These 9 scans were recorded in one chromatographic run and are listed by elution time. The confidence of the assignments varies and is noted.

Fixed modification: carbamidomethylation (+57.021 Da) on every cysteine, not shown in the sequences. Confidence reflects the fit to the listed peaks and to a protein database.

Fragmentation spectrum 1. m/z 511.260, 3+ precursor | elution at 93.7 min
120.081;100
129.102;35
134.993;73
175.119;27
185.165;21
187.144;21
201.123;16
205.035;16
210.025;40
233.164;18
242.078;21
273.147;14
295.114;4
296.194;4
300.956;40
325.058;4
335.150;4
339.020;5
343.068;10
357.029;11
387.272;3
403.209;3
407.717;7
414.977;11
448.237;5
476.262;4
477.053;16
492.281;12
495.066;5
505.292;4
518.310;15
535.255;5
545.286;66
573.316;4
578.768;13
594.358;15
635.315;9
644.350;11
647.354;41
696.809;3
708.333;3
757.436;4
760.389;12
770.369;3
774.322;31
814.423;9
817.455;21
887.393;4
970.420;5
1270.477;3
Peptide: HTFCVEIVPICR picked at isotope +1
Est. probability: 0.99
Ions assigned:
175.119 y1
335.150 y2
448.237 y3
545.286 y4
273.147 y4^2+
644.350 y5
757.436 y6
774.322 b6
120.081 Imm-F

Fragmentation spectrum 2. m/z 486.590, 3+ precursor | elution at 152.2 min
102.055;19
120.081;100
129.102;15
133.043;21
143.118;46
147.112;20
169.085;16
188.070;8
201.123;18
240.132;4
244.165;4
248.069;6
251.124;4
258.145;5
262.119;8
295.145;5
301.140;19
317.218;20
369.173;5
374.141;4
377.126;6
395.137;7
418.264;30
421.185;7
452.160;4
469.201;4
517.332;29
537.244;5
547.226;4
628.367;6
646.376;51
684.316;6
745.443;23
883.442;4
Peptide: GICSFFVEVTGIK picked at isotope +1
Est. probability: 0.99
Ions assigned:
147.112 y1
317.218 y3
418.264 y4
517.332 y5
646.376 y6
745.443 y7
129.102 y1-18
201.123 y4-17^2+
628.367 y6-18
143.118 a2
240.132 int(VTG-18)
248.069 int(CS)
258.145 int(VTG)
295.145 int(FF)
377.126 int(CSF-18)
395.137 int(CSF)
102.055 Imm-E
120.081 Imm-F
133.043 Imm-C(cam)

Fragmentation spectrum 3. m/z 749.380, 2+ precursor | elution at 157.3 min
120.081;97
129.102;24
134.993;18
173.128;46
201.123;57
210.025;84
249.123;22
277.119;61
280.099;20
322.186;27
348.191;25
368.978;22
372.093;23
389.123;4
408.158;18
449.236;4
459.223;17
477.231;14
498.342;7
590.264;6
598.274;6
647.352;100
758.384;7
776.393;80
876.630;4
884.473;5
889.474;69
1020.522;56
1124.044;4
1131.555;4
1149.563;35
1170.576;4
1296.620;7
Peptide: SLFEMIEPVEFR picked at isotope +1
Est. probability: 0.99
Ions assigned:
322.186 y2
647.352 y5
776.393 y6
889.474 y7
1020.522 y8
1149.563 y9
1296.620 y10
201.123 b2
348.191 b3
477.231 b4
758.384 y6-18
1131.555 y9-18
459.223 b4-18
590.264 b5-18
173.128 a2
449.236 a4
249.123 int(FE-28)
277.119 int(FE)
408.158 int(FEM)
120.081 Imm-F

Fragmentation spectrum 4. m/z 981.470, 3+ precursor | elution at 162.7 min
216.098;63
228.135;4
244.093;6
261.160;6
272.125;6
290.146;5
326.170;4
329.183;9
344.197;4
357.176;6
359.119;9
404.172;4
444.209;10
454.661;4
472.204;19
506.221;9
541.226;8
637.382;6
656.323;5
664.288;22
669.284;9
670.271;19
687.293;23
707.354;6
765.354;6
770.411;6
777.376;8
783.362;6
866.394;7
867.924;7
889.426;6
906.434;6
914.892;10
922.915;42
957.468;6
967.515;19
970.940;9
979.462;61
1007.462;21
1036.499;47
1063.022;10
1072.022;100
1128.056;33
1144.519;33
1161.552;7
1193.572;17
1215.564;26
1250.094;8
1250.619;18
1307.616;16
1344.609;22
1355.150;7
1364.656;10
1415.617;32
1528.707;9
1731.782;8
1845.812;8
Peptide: SQLDNEIALLN(+0.98)SDIAEAHTELSASEDR
Est. probability: 0.20
Next best: SQLDNEIALLNSDIAEAHTELSASEDR picked at isotope +1, 0.05
The 1 Da shift has two readings: isotope or deamidation.
Ions assigned (top candidate):
290.146 y2
506.221 y4
664.288 y6
777.376 y7
1007.462 y9
1144.519 y10
1215.564 y11
1344.609 y12
1415.617 y13
1528.707 y14
1845.812 y17
1036.499 y19^2+
1072.022 y20^2+
1250.094 y23^2+
1307.616 y24^2+
216.098 b2
329.183 b3
444.209 b4
687.293 b6
914.892 y17-17^2+
970.940 y18-18^2+
1063.022 y20-18^2+
1355.150 y25-18^2+
541.226 b5-17
669.284 b6-18
670.271 b6-17
783.362 b7-17
244.093 int(NE)
272.125 int(AEA)
357.176 int(QLD)
359.119 int(DNE)
472.204 int(LDNE)

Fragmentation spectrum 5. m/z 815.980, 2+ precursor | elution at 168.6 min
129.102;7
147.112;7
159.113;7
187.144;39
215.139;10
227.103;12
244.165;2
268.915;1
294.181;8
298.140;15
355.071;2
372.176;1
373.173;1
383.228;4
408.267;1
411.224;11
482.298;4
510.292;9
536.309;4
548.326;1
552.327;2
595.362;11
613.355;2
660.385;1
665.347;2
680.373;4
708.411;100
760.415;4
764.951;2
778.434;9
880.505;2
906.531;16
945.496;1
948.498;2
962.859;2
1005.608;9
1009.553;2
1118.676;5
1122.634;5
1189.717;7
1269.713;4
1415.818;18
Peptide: TIPEALVKLEELFK picked at isotope +1
Est. probability: 0.99
Ions assigned:
147.112 y1
294.181 y2
536.309 y4
665.347 y5
778.434 y6
906.531 y7
1005.608 y8
1118.676 y9
1189.717 y10
595.362 y10^2+
1415.818 y12
708.411 y12^2+
764.951 y13^2+
215.139 b2
129.102 y1-18
760.415 y6-18
660.385 b12-17^2+
187.144 a2
227.103 int(PE)
298.140 int(PEA)
372.176 int(LEE)
411.224 int(IPEA)
510.292 int(PEALV)

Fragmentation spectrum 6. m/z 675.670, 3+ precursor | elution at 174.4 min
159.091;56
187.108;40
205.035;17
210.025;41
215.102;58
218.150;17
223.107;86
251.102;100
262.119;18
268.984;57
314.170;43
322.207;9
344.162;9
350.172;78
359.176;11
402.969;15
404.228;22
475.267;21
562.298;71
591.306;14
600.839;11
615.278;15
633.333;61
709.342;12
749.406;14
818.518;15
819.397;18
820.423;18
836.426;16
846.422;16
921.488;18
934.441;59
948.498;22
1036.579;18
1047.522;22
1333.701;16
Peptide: SYVLQPGTMIDWASAWAK picked at isotope +1
Est. probability: 0.99
Ions assigned:
218.150 y2
404.228 y3
475.267 y4
562.298 y5
633.333 y6
934.441 y8
1047.522 y9
251.102 b2
350.172 b3
591.306 b5
846.422 b8
223.107 a2
615.278 int(PGTMID)
159.091 Imm-W

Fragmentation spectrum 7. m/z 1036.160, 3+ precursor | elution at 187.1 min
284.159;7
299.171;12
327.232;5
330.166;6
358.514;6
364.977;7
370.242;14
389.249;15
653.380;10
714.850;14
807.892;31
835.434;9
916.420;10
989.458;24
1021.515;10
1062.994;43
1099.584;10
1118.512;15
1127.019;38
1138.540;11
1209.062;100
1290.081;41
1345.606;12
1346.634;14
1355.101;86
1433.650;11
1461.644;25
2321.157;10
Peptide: LAGGVEYYQFFTDADDVDRYLYDTLR picked at isotope +1
Est. probability: 0.75
Next best: LAGGVEYYQ(+0.98)FFTDADDVDRYLYDTLR, 0.15
The 1 Da shift has two readings: isotope or deamidation.
Ions assigned (top candidate):
389.249 y3
1099.584 y8
714.850 y11^2+
807.892 y13^2+
989.458 y16^2+
1062.994 y17^2+
1127.019 y18^2+
1290.081 y20^2+
299.171 b4
1118.512 y18-17^2+
1345.606 y21-18^2+
330.166 int(DTL)

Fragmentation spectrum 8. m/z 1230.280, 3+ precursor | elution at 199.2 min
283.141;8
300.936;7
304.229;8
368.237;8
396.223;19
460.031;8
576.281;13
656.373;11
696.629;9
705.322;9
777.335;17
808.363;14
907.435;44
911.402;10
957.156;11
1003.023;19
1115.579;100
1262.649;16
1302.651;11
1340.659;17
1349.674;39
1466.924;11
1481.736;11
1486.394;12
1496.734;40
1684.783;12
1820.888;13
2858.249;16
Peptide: AGQFVSM(+15.99)AVPSDGSYGIPQGLIFSFPVTIEGGEWK picked at isotope +1
Est. probability: 0.90
Ions assigned:
576.281 y5
705.322 y6
1115.579 y10
1262.649 y11
1349.674 y12
1496.734 y13
1003.023 y18^2+
808.363 b8
907.435 b9
283.141 int(PQG)
396.223 int(GIPQ)
656.373 int(PQGLIF)

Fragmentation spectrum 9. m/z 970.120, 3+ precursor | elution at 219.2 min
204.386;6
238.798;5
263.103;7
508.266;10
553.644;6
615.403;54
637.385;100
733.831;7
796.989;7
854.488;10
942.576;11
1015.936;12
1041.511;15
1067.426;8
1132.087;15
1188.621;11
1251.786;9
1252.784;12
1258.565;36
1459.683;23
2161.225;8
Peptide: DFLNEFDGNAQVVSLGCGFDTLFWR picked at isotope +1
Est. probability: 0.45
Next best: DFLN(+0.98)EFDGNAQVVSLGCGFDTLFWR, 0.05; DFLNEFDGN(+0.98)AQVVSLGCGFDTLFWR, 0.05
The 1 Da shift has two readings: isotope or deamidation.
Ions assigned (top candidate):
508.266 y3
1041.511 y8
1258.565 y10
263.103 b2

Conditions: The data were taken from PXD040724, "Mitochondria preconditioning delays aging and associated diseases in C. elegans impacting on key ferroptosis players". Derived from Caenorhabditis elegans. The study asks whether mild iron depletion, through frataxin silencing or the iron chelator bipyridine, protects C. elegans against hypoxia-, age- and proteotoxicity-induced neuromuscular decline, possibly by counteracting ferroptosis. Proteomics of worm lysates was used to examine the mechanism. Conditions of this sample: material: whole worms; extract: tryptic digest of worm lysate. Enzymatic digestion was performed using trypsin. Data acquired on Q Exactive.